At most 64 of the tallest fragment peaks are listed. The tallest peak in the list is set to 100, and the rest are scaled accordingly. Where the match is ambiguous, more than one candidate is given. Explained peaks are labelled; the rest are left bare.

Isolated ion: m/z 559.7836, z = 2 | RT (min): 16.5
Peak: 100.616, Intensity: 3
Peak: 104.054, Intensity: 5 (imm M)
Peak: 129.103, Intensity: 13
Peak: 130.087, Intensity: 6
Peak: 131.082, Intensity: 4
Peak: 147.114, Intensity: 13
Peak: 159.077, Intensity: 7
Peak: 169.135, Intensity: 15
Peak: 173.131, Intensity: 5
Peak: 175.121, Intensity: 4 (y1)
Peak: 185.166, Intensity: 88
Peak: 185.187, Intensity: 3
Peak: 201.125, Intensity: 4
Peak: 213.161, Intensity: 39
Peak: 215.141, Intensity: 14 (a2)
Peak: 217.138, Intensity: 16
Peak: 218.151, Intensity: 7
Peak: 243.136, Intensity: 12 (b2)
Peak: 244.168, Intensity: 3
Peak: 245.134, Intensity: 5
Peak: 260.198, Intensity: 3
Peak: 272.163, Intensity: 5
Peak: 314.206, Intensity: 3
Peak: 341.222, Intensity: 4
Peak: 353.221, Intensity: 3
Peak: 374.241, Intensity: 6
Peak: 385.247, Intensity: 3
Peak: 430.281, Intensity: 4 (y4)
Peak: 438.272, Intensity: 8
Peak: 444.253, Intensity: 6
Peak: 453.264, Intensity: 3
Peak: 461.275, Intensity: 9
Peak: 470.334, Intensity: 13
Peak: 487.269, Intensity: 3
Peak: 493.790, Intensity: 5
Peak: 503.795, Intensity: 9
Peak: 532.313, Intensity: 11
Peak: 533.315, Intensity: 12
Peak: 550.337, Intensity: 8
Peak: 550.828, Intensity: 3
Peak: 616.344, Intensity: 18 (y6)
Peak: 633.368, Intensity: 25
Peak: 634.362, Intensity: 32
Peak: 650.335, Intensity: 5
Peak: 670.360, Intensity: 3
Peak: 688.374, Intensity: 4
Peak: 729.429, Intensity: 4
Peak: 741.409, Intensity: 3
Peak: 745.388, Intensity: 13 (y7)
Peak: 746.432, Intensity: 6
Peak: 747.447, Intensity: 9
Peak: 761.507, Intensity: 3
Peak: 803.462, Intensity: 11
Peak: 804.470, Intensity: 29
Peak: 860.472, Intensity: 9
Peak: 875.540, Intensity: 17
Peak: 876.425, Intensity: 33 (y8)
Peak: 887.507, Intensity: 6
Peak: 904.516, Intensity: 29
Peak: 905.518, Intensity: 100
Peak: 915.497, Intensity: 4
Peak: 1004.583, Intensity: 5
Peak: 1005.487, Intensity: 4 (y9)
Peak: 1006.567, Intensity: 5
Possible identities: {"LEMEGEGVVR": "90%"}
PTMs: none; Mass error: +7.9 ppm; Explained intensity: 14%; Bond coverage: 6 of 9; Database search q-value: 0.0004; Source protein: DNA-directed RNA polymerase subunit alpha (rpoA, A0A8S0W1Z5); Taxon: Acididesulfobacillus acetoxydans; Order taken from the database: G5-E6, G7-V9
Probably co-isolated: LVTGLTASGVAK/2 at m/z 558.84, with y1 at 147.114, b2 at 213.161, y2 at 218.151, y4 at 374.241, y5 at 461.275, y6 at 532.313, y9 at 803.462, y10 at 904.516

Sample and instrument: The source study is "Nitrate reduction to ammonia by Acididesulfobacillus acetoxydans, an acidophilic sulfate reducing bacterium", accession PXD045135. Sample source (organism): Acididesulfobacillus acetoxydans. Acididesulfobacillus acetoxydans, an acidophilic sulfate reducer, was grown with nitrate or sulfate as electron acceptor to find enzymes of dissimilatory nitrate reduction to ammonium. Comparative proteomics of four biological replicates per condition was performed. Sample details: strain: DSM 29876; material: cells; medium: anoxic basal medium with glycerol and yeast extract; time: mid-exponential phase; treatment: nitrate as electron acceptor (20 mM nitrate). Enzyme: trypsin. Peptides were fragmented with HCD and the spectra were recorded on Orbitrap Exploris 480.